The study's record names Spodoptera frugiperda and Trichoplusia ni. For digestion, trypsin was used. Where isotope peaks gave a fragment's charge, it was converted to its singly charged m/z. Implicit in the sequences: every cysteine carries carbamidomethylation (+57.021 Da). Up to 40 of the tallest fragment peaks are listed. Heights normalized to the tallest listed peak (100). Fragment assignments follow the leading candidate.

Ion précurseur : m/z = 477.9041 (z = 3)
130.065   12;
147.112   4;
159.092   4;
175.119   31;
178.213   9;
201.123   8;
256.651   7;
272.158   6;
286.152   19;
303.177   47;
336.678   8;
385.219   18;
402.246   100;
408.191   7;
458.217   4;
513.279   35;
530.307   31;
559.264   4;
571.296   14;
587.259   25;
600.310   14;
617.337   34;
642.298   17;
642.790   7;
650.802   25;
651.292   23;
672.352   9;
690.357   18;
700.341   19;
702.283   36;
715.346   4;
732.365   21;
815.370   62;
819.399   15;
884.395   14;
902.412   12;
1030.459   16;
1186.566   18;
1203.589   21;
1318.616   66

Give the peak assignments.
159.092 imm W
175.119 y1
201.123 a2
286.152 b4 2+
303.177 y2
385.219 b3
402.246 y3
408.191 b6 2+
458.217 internal DRW
513.279 y4-NH3
530.307 y4
571.296 b4
587.259 internal DRWE
600.310 y5-NH3
617.337 y5
650.802 y10-H2O 2+
651.292 y10-NH3 2+
700.341 b5
715.346 y6-NH3
732.365 y6
815.370 b6
884.395 b7-H2O
1030.459 b8
1186.566 y9-NH3
1203.589 y9
1318.616 y10

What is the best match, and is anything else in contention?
{"LDRWEDSQVQR": 0.99}